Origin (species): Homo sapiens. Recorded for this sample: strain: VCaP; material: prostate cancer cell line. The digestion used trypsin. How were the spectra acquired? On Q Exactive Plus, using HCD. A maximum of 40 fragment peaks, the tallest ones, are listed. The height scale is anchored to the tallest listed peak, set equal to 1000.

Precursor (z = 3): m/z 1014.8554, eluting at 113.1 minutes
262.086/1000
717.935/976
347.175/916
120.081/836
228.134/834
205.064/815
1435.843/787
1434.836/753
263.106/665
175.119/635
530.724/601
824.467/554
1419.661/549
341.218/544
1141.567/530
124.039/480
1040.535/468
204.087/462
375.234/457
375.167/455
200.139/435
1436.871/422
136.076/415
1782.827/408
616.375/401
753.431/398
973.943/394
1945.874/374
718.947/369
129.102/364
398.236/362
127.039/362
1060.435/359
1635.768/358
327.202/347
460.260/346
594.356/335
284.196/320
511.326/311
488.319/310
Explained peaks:
120.081	immonium F
136.076	immonium Y
175.119	y1+
200.139	internal IN-CO
205.064	b2+
228.134	internal IN
262.086	b3+
284.196	internal GIL
327.202	internal NLV
341.218	internal LIN
347.175	a4+
375.167	b4+
375.234	y3+
398.236	internal GLIN
488.319	y4+
594.356	b7-CH4SO+
616.375	y5+
753.431	y6+
824.467	y7+
1040.535	y9+
1419.661	y12+
1635.768	y14+
1782.827	y15+
1945.874	y16+
Call: GM(+15.99)GILGLINLVYFSEN(+0.98)YTSEAHQILSR [good]
Modifications: oxidation on M2 and deamidation on N16 | Elemental formula: C136H212N34O43S | Monoisotopic mass: 3041.5168 Da | Matched intensity: 60% | From protein: ELMO domain-containing protein 2 (ELMOD2, Q8IZ81) | Organism: Homo sapiens